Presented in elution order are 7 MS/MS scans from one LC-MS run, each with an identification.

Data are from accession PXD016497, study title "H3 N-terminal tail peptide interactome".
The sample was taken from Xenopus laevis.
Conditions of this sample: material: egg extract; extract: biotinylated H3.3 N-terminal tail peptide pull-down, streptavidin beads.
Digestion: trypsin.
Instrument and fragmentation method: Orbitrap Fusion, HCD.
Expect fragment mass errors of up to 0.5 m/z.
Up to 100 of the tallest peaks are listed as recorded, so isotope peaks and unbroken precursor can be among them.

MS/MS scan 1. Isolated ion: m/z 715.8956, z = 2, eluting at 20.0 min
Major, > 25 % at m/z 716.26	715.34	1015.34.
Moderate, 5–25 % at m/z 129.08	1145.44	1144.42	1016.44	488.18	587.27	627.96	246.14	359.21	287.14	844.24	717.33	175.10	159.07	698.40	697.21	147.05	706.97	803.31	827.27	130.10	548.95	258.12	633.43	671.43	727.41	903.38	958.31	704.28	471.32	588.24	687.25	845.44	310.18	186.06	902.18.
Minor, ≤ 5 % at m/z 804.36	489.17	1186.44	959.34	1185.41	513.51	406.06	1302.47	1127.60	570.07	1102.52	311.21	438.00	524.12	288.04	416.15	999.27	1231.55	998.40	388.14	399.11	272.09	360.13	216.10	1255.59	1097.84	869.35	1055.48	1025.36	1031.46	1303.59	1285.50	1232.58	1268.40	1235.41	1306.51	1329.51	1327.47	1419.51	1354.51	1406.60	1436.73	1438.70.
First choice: KAEAEVVAASSAAVK
Est. probability: 0.99
Runners-up: none
Modified residues: none; Precursor neutral mass: 1429.777 Da
Explained peaks:
129.08  y1-H2O+
627.96  b6+
246.14  y2+
147.05  y1+
706.97  parent-H2O++
803.31  y9+
633.43  y7+
727.41  b7+
704.28  y8+
687.25  y8-NH3+
804.36  y9+ isotope
1185.41  b13+
1302.47  y14+
1102.52  y12+
1231.55  y13+
388.14  y4+
869.35  b9+
1025.36  b11-H2O+
1031.46  y11+
1303.59  y14+ isotope
1285.50  y14-NH3+
1232.58  y13+ isotope

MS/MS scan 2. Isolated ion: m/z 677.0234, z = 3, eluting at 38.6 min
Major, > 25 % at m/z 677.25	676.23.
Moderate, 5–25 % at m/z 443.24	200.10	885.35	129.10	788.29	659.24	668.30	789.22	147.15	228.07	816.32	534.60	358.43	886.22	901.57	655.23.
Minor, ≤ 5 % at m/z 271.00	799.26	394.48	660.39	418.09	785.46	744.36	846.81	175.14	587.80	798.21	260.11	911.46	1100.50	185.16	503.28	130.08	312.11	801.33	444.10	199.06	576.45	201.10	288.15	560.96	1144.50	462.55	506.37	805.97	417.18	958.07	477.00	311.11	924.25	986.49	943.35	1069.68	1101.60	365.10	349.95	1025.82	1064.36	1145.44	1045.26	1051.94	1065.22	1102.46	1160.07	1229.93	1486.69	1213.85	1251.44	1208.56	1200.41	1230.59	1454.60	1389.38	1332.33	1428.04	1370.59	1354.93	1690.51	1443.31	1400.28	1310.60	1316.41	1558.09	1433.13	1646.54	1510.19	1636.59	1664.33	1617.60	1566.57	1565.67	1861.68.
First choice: NLTLTEKENTPPTLNSTR
Est. probability: 0.99
Runners-up: none
Modified residues: none; Precursor neutral mass: 2028.048 Da
Explained peaks:
443.24  y8++
200.10  a2+
885.35  y8+
788.29  y7+
789.22  y7+ isotope
228.07  b2+
886.22  y8+ isotope
901.57  y16++
655.23  b6-NH3+
785.46  y14-H2O++
744.36  y13++
175.14  y1+
911.46  b8-H2O+
1100.50  y10+
312.11  b3-NH3+
1144.50  b10+
958.07  y17++
477.00  y4+
311.11  b3-H2O+
986.49  y9+
1101.60  y10+ isotope
1145.44  b10+ isotope
1486.69  y13+

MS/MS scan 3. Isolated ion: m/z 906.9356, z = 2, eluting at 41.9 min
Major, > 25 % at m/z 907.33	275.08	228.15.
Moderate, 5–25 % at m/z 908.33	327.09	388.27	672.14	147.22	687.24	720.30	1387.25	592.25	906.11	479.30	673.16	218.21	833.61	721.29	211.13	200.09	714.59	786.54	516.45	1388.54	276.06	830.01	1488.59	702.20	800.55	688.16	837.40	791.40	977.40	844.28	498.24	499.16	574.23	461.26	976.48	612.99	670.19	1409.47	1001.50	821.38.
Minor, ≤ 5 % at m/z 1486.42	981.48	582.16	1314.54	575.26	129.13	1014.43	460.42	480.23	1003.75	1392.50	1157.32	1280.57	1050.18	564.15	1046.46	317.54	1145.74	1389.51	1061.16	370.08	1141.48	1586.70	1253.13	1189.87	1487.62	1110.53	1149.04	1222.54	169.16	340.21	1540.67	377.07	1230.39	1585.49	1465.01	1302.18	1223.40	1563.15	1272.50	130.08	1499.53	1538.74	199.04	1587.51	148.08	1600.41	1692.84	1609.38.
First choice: VQVVDDELDQPNQEGK
Est. probability: 0.99
Runners-up: none
Modified residues: none; Precursor neutral mass: 1811.857 Da
Explained peaks:
228.15  b2+
327.09  b3+
672.14  y6+
147.22  y1+
673.16  y6+ isotope
211.13  b2-NH3+
200.09  a2+
800.55  y7+
461.26  y4+
1486.42  y13+
129.13  y1-H2O+
1157.32  y10+
1141.48  b10+
1487.62  y13+ isotope
1585.49  y14+
1272.50  y11+

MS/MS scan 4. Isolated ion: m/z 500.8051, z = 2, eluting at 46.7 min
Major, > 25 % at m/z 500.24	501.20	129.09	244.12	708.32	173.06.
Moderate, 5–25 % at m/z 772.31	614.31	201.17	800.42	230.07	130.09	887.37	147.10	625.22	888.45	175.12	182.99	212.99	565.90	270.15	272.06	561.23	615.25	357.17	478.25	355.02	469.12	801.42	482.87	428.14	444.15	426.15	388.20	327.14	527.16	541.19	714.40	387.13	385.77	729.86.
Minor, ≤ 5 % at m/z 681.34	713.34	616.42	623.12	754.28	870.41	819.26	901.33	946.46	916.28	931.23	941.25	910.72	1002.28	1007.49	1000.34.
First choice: LSSVSVALPK
Est. probability: 0.99
Runners-up: none
Modified residues: none; Precursor neutral mass: 999.596 Da
Explained peaks:
129.09  y1-H2O+
244.12  y2+
173.06  a2+
614.31  y6+
201.17  b2+
800.42  y8+
887.37  y9+
147.10  y1+
182.99  b2-H2O+
270.15  b3-H2O+
615.25  y6+ isotope
357.17  y3+
801.42  y8+ isotope
428.14  y4+
444.15  y9++
527.16  y5+
387.13  b4+
713.34  y7+
870.41  y9-NH3+

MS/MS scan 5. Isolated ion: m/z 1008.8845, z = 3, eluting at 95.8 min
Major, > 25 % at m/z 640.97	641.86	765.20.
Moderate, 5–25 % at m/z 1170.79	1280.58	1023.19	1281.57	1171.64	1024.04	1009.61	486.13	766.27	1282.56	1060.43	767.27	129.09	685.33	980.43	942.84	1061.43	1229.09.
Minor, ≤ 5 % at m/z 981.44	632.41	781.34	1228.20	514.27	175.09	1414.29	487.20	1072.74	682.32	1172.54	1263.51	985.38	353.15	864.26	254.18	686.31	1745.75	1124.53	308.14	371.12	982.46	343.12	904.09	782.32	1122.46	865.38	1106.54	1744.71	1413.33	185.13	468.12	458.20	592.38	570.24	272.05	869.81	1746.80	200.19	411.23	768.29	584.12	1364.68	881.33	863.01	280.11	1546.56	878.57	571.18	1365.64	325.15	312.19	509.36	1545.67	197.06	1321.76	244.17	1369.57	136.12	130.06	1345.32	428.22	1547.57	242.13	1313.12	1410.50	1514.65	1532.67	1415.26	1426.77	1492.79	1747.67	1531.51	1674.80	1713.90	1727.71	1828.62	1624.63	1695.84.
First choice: AKPSSVDPVVPPIPMNDPPPGFRDILLR
Est. probability: 0.90
Runners-up: none
Modified residues: none; Precursor neutral mass: 3023.632 Da
Explained peaks:
640.97  y11++
765.20  b8-NH3+
1170.79  y21++
1280.58  y11+
1023.19  y18++
1281.57  y11+ isotope
766.27  b8-NH3+ isotope
1060.43  b11-NH3+
685.33  b7+
980.43  b10+
1061.43  b11-NH3+ isotope
981.44  b10+ isotope
1228.20  y22++
514.27  y4+
175.09  y1+
1072.74  y19++
682.32  y18+++
1263.51  y11-NH3+
985.38  y27+++
686.31  b7+ isotope
343.12  b7++

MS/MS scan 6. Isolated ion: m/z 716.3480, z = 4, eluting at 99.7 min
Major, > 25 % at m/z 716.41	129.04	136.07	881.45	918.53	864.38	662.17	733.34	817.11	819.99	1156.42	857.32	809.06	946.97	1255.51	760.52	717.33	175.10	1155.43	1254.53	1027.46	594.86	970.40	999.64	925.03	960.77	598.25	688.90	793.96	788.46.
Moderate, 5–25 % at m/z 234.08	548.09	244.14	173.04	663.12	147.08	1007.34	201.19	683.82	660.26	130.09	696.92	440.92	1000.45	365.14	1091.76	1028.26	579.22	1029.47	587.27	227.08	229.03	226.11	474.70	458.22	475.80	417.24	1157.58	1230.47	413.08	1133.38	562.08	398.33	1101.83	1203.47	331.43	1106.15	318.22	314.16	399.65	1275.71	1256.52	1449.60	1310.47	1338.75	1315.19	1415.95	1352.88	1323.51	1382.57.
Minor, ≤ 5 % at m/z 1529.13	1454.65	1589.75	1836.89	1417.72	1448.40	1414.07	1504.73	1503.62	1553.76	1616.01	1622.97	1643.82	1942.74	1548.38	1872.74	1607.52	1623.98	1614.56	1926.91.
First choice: LKQENDELMELAGHVQYMANMIER
Est. probability: 0.99
Runners-up: none
Modified residues: none; Precursor neutral mass: 2861.363 Da
Explained peaks:
136.07  Imm-Y
881.45  y15++
918.53  b16++
864.38  y7+
662.17  y5+
733.34  y6+
817.11  y14++
857.32  b7+
946.97  y16++
760.52  y13++
175.10  y1+
1155.43  y9+
1254.53  y10+
1027.46  y8+
970.40  b8+
548.09  y4+
663.12  y5+ isotope
365.14  b6++
417.24  y3+
1230.47  b10+
1454.65  b13-NH3+

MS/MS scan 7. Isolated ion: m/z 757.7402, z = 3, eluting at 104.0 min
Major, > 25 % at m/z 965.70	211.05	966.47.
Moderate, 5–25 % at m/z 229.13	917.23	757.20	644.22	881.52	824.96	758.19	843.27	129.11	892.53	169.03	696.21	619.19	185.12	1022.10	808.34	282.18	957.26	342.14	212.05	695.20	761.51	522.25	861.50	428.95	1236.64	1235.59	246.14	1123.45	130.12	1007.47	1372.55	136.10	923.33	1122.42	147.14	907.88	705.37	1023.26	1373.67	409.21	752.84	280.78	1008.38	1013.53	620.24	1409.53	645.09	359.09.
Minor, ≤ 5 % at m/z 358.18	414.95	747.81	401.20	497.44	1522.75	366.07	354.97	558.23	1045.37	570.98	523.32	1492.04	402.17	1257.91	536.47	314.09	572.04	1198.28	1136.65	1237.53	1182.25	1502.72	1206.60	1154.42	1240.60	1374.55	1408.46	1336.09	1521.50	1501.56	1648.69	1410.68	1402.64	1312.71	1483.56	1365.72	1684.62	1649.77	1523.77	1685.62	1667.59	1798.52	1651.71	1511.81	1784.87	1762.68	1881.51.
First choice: (ac)-SVLPALFEHIDKNQDLYVK
Est. probability: 0.99
Runners-up: none
Modified residues: acetylation on the N-terminus; Precursor neutral mass: 2270.199 Da
Explained peaks:
965.70  y16++
211.05  b2-H2O+
229.13  b2+
917.23  y15++
644.22  y16+++
881.52  y14++ or b8-H2O+
824.96  y13++
129.11  y1-H2O+
1022.10  y17++
342.14  b3+
522.25  y4+
861.50  y7-H2O+
1235.59  y10+
246.14  y2+
1007.47  y8+
1372.55  y11+
136.10  Imm-Y
1122.42  y9+
147.14  y1+
1373.67  y11+ isotope
409.21  y3+
1008.38  y8+ isotope
523.32  y4+ isotope
314.09  a3+